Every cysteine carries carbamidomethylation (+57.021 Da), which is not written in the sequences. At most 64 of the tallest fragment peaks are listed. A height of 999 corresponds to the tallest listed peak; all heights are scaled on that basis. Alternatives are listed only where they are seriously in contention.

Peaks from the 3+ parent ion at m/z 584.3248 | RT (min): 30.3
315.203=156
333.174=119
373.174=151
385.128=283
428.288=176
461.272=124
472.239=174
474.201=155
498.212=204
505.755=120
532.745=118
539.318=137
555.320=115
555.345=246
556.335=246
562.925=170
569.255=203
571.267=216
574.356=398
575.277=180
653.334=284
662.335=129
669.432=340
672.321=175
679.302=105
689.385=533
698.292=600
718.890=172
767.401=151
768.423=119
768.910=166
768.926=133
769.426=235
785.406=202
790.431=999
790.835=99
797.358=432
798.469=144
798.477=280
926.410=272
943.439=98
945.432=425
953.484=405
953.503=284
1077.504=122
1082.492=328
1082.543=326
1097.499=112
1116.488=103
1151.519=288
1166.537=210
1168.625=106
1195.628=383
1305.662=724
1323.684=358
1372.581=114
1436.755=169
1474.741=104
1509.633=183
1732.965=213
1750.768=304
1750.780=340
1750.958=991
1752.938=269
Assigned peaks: 333.174 -> y(3), 461.272 -> y(4), 574.356 -> y(5), 689.385 -> y(6), 790.431 -> y(7), 953.503 -> y(8), 1082.543 -> y(9), 1195.628 -> y(10), 1323.684 -> y(11), 662.335 -> y(11)++, 1436.755 -> y(12), 718.890 -> y(12)++, 768.423 -> y(13)++, 315.203 -> b(3), 428.288 -> b(4), 556.335 -> b(5), 669.432 -> b(6), 798.469 -> b(7), 1305.662 -> y(11)-H2O, 653.334 -> y(11)-H2O++, 539.318 -> b(5)-NH3, 1750.958 -> parent, 768.926 -> y(13)++ iso1, 769.426 -> y(13)++ iso2
Rank 1: SKVIQLEYTDLKGEK [firm, 99%]
Modified residues: none | Calculated monoisotopic mass: 1749.9513 Da | Intensity explained: 47% | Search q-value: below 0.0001

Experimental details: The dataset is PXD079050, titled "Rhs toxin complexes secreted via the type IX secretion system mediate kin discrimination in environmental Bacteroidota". The sample was prepared from Chryseobacterium nematophagum. Conditions of this sample: material: culture supernatant (secreted proteins); time: overnight culture; extract: TCA precipitation. The sample was digested using trypsin. The mass spectrometer used for acquisition was timsTOF HT.